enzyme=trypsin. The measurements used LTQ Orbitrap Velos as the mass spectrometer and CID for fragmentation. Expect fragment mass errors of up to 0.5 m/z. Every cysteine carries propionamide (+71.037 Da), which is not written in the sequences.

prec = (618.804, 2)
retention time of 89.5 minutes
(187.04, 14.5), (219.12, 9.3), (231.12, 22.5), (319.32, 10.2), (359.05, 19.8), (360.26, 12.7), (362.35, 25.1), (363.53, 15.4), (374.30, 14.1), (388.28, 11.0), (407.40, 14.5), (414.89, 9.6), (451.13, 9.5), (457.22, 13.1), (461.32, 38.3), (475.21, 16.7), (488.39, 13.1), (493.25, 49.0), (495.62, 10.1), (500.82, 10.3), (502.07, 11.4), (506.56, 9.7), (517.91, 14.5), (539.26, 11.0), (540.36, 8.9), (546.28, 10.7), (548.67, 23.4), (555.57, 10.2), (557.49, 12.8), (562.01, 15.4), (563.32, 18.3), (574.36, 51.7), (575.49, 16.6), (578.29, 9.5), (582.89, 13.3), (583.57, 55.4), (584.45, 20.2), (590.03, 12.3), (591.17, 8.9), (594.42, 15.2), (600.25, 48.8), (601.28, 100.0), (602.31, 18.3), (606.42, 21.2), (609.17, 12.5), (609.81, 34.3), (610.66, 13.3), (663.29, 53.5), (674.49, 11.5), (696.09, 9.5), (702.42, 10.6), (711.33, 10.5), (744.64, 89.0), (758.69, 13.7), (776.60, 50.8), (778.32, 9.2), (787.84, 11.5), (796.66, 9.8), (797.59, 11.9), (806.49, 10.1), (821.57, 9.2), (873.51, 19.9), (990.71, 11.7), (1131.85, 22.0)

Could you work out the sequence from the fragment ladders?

For precursor m/z 618.804 and charge 2+: neutral mass 1235.593 Da.

Starting from water plus a proton (19.018), the y series reads from the C-terminus:
y(n) 493.25: +474.23 = residues left unassigned
y(n) 606.42: +113.17 = L/I
y(n) 663.29: +56.87 = G
y(n) 776.60: +113.31 = L/I
y(n) 990.71: +214.11 = tentatively D + V, or L/I + T, order unknown
MH+ minus the last y ion: 245.89 = tentatively D + M, or F + V, or M(+15.99) + V, order unknown

The b-ion series, read from the N-terminus, with a start of 1.007 (one proton):
b(n) 362.35: +361.34 = residues left unassigned
b(n) 461.32: +98.97 = V
b(n) 574.36: +113.04 = L/I
b(n) 744.64: +170.28 = tentatively A + V, or G + L/I, order unknown
b(n) 873.51: +128.87 = E
b(n) 1131.85: +258.34 = maybe E + E
From: last b ion; to: whole peptide (MH+ - H2O); difference: 86.74 = S

Across the two ladders, b 362.35 to the complement of y 990.71: 115.45 = D

Reading, N- to C-terminus: [245.89 Da]DVLGLE[258.34 Da]S (unresolved stretches are given as masses). I and L are not distinguished.

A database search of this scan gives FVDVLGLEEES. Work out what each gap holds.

245.89 Da is FV, whose residues add up to 246.137.
258.34 Da is EE, whose residues add up to 258.085.
Calculated mass 1235.592 Da; observed 1235.593 Da.

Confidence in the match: almost certain, 99%
Ion assignments:
ion	m/z
a2	219.12
b3	362.35
b4	461.32
y4-18	475.21
y4	493.25
b5	574.36
b5 isotope	575.49
y5	606.42
precursor-18^2+	609.81
y6	663.29
b7	744.64
y7	776.60
b8	873.51
y9	990.71
b10	1131.85